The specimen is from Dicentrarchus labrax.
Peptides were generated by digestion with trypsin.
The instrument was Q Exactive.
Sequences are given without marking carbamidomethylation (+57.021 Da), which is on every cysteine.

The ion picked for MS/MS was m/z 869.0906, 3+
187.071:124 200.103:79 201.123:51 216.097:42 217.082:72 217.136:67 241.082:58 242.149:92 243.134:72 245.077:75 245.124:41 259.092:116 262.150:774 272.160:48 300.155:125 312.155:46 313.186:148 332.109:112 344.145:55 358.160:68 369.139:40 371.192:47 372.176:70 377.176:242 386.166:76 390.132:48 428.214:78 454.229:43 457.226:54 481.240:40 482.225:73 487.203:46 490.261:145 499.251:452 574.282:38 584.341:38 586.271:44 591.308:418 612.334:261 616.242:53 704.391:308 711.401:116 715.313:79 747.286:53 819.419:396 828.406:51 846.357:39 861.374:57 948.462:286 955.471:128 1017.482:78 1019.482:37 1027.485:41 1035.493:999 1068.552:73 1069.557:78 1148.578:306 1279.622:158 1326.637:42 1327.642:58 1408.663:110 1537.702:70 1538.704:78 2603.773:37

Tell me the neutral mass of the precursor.
It comes to 2604.250 Da, via (m/z − 1.00728) × 3.

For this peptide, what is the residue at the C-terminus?
Arginine (R).

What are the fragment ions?
- 262.150: y2 +SR
- 377.176: y3 +D
- 490.261: y4 +L
- 591.308: y5 +T
- 704.391: y6 +I
- 819.419: y7 +D
- 948.462: y8 +E
- 1035.493: y9 +S
- 1148.578: y10 +I
- 1279.622: y11 +M
- 1408.663: y12 +E
- 1537.702: y13 +E
- 187.071: b2 +DA
- 300.155: b3 +I
- 428.214: b4 +Q
- 499.251: b5 +A
- 612.334: b6 +I
- 711.401: b7 +V
- 955.471: b9 +DE
- 1068.552: b10 +L
- 1326.637: b12 +EE
- 245.124: y2-NH3
- 574.282: y5-NH3
- 1017.482: y9-H2O
- 481.240: b5-H2O
- 482.225: b5-NH3
- 272.160: a3
- 584.341: a6
- 200.103: int(QA)
- 201.123: int(IS)
- 217.082: int(SE)
- 241.082: int(EE-H2O)
- 242.149: int(IQ)
- 243.134: int(EL)
- 245.077: int(DE)
- 259.092: int(EE)
- 313.186: int(AIQ)
- 332.109: int(SED)
- 344.145: int(VDE)
- 358.160: int(DEL)
- 372.176: int(ELE)
- 390.132: int(EEM)
- 457.226: int(IVDE)
- 487.203: int(DELE)
- 1069.557: b10 iso1
- 1327.642: b12 iso1
- 1538.704: y13 iso1

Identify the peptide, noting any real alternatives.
{"DAIQAIVDELEEMISEDITLDSR": "99%"}

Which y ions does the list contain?
y2, y3, y4, y5, y6, y7, y8, y9, y10, y11, y12 and y13.

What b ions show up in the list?
b2, b3, b4, b5, b6, b7, b9, b10 and b12.

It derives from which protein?
Vigilin (hdlbpa, A0A8C4IMB9), residues 1110 to 1132.